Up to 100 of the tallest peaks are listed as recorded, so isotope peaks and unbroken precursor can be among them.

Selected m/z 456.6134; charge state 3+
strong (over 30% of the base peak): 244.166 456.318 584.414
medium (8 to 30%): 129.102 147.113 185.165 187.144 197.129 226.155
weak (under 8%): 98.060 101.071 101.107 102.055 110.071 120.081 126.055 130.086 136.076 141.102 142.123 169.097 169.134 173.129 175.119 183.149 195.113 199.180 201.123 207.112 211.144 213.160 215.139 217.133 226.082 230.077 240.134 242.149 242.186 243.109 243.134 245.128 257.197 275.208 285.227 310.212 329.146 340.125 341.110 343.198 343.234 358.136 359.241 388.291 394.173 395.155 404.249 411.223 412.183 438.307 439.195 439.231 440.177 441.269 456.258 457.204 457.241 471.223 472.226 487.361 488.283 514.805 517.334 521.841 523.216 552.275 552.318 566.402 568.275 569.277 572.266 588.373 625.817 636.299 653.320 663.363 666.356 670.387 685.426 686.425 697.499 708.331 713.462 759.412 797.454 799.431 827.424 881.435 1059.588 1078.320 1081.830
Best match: TIQNDVIPVLKK
Estimated confidence: 99%
Next best: none
Calculated mass: 1366.8184 Da; Share of listed intensity explained: 38%; Bonds covered: 9 of 11; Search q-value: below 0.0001; Neutral mass: 1366.818 Da
What each peak is: Q immonium = 101.07 | K immonium = 101.11 | y1-H2O = 129.10 | y1-NH3 = 130.09 | y1 = 147.11 | a2 = 187.14 | b2-H2O = 197.13 | b2 = 215.14 | y2-H2O = 257.20 | y2 = 275.21 | internal VIP = 310.21 | internal NDV = 329.15 | b3 = 343.20 | internal QND = 358.14 | y3 = 388.29 | internal PVLK = 438.31 | b4-H2O = 439.23 | internal QNDV = 457.20 | internal IQND = 471.22 | internal IQND M+1 = 472.23 | y4 = 487.36 | b5 = 572.27 | y5 = 584.41 | b6-H2O = 653.32 | y6 = 697.50
Likely co-fragmented peptide: LPPPFEPAIEKK (3+, m/z 455.93): b2 = 211.14 | y3 = 404.25 | y4 = 517.33 | b5 = 552.32 | y5 = 588.37 | y6 = 685.43

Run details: The sample was obtained from Schistosoma mansoni. Sample details: material: esophageal fragment; time: adult, 45 days after mouse infection. Digestion enzyme: trypsin.